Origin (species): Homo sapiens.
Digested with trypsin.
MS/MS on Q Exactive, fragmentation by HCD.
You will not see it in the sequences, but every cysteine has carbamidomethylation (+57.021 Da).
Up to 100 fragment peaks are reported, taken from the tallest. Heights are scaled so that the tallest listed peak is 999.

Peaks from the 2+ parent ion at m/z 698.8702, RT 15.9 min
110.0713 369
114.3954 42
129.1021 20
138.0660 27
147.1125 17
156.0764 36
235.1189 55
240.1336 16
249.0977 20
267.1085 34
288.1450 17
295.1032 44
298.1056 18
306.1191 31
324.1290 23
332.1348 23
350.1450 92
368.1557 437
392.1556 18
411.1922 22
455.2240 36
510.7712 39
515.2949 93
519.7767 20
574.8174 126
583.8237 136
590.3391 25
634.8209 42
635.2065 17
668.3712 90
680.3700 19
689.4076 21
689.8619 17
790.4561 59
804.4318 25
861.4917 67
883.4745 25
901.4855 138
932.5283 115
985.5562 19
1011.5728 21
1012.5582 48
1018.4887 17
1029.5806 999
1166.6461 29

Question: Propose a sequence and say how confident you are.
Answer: TEHPAATVTWRK (0.99)

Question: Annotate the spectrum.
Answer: {"y1": 147.1125, "y4": 590.3391, "y5": 689.4076, "y6": 790.4561, "y7": 861.4917, "y8": 932.5283, "y9": 1029.5806, "y9(2+)": 515.2949, "y10": 1166.6461, "y10(2+)": 583.8237, "b3": 368.1557, "y1-H2O": 129.1021, "y9-H2O": 1011.5728, "y9-NH3": 1012.5582, "y10-H2O(2+)": 574.8174, "b3-H2O": 350.1450, "p-H2O(2+)": 689.8619, "int HP": 235.1189, "int PAA": 240.1336, "int EH-H2O": 249.0977, "int EH": 267.1085, "immonium H": 110.0713}

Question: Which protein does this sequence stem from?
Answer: Obscurin (OBSCN, Q5VST9), residues 2939 to 2950.